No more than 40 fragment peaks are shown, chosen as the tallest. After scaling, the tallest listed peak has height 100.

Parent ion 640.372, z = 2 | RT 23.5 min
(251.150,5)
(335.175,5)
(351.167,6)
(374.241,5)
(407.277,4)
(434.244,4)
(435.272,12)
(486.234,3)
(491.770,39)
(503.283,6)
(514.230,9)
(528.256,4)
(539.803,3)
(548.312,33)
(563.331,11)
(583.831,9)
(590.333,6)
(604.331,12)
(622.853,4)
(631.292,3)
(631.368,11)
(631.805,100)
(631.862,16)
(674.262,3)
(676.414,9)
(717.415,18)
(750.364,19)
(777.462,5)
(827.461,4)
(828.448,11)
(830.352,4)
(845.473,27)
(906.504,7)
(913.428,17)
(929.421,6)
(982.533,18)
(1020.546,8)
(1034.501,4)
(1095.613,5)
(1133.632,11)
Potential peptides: {"IALHQLTENIK": "99%"}
Molecular formula: C57H98N16O17; Bonds covered: 10 of 10; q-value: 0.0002; Order taken from the database: none
Fragment annotation: {"y3+": 374.241, "y4+": 503.283, "y5+": 604.331, "y6+": 717.415, "y7+": 845.473, "y8+": 982.533, "y8++": 491.770, "y9+": 1095.613, "y9++": 548.312, "y10++": 583.831, "b4+": 435.272, "b5+": 563.331, "b6+": 676.414, "b7+": 777.462, "b8+": 906.504, "b9+": 1020.546, "b10+": 1133.632, "y7-H2O+": 827.461, "y7-NH3+": 828.448, "y9-NH3++": 539.803, "a4+": 407.277, "precursor-H2O++": 631.368, "precursor-NH3++": 631.862, "int LH": 251.150}

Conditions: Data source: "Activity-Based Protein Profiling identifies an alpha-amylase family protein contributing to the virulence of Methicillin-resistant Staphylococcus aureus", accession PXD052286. Sample from Staphylococcus aureus. Experimental condition: strain: USA300 JE2; material: cells; medium: tryptic soy agar with 100 mM MgCl2; time: 24 h growth; extract: streptavidin enrichment of probe-labelled proteins. Protease for the digest: trypsin. The measurements used LTQ Orbitrap as the mass spectrometer and CID for fragmentation.